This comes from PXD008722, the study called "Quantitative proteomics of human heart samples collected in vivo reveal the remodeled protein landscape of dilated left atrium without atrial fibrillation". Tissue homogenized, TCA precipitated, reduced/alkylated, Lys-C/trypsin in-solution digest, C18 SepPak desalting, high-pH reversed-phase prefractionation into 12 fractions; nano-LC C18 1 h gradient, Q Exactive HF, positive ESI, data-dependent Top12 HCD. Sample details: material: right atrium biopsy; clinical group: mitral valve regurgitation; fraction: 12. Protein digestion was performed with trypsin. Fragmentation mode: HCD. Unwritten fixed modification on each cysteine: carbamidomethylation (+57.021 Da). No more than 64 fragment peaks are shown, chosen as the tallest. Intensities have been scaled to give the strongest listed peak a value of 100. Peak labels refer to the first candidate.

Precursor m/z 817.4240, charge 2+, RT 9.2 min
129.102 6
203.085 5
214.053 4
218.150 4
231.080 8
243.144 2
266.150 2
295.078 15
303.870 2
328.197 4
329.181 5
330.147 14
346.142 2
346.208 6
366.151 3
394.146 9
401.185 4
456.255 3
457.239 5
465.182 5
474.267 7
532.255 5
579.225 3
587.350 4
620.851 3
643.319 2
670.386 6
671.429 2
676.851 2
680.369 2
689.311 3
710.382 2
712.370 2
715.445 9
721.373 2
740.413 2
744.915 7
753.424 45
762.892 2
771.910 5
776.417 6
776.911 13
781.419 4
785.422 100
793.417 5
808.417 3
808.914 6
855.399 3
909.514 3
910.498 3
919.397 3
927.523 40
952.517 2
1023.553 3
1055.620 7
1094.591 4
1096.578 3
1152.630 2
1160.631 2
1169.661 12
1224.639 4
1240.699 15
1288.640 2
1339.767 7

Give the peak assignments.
[(218.15, "y(2) +AK"), (346.21, "y(3) +Q"), (474.27, "y(4) +Q"), (587.35, "y(5) +I"), (715.45, "y(6) +K"), (927.52, "y(8) +PD"), (1055.62, "y(9) +K"), (1169.66, "y(10) +N"), (1240.70, "y(11) +A"), (620.85, "y(11)^2"), (1339.77, "y(12) +V"), (670.39, "y(12)^2"), (295.08, "b(2) +M[Oxidation]M[Oxidation]"), (394.15, "b(3) +V"), (465.18, "b(4) +A"), (579.23, "b(5) +N"), (919.40, "b(8) +KPD"), (1288.64, "b(11) +KIQ"), (129.10, "y(1)-H2O"), (328.20, "y(3)-H2O"), (329.18, "y(3)-NH3"), (456.26, "y(4)-H2O"), (457.24, "y(4)-NH3"), (909.51, "y(8)-H2O"), (910.50, "y(8)-NH3"), (1152.63, "y(10)-NH3"), (231.08, "b(2)-CH4SO"), (330.15, "b(3)-CH4SO"), (401.19, "b(4)-CH4SO"), (643.32, "b(6)-CH4SO"), (689.31, "b(6)-H2O"), (855.40, "b(8)-CH4SO"), (1096.58, "b(10)-CH4SO"), (1224.64, "b(11)-CH4SO"), (366.15, "a(3)"), (785.42, "p-CH4SO^2"), (808.42, "p-H2O^2"), (808.91, "p-NH3^2"), (710.38, "internal-PDKIQQ")]

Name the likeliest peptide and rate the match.
M[Oxidation]M[Oxidation]VANKPDKIQQAK [firm, 99%]

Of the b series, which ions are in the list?
b2, b3, b4, b5, b8 and b11.